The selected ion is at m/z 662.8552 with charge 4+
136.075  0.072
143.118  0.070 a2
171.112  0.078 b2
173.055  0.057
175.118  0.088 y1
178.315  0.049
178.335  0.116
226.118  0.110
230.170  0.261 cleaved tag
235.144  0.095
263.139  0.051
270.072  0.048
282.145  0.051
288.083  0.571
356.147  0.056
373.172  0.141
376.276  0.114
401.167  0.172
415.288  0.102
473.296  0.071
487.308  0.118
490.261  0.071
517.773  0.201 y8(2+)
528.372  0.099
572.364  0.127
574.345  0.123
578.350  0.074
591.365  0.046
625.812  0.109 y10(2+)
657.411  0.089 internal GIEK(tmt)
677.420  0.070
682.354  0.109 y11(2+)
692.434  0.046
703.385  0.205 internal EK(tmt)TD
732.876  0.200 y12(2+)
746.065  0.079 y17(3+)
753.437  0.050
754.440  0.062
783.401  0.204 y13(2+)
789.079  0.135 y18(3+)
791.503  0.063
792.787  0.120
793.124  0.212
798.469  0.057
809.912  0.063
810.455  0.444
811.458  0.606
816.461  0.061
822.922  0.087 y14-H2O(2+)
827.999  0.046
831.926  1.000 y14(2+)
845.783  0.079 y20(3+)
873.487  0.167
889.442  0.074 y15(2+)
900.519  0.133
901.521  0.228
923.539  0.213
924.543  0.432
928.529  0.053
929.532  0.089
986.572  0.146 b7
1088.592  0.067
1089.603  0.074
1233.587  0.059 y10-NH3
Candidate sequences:
  LGIEK(tmt)TDPTTLTDEEINRFAR (confidence 99%)
PTMs: a TMT 6/10/11-plex tag on K5; Formula: C112[13C]4H191N30[15N]O39; Bond coverage: 12 of 20; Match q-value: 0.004; From protein: C-1-tetrahydrofolate synthase, cytoplasmic (MTHFD1, P11586); Location: 500-520; Measured neutral mass: 2647.392 Da

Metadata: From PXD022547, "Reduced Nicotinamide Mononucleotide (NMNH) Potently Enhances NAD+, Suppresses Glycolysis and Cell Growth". The sample was taken from Homo sapiens. The sample: material: cultured cells. The protease here was trypsin. Data were collected with HCD fragmentation on Orbitrap Fusion Lumos.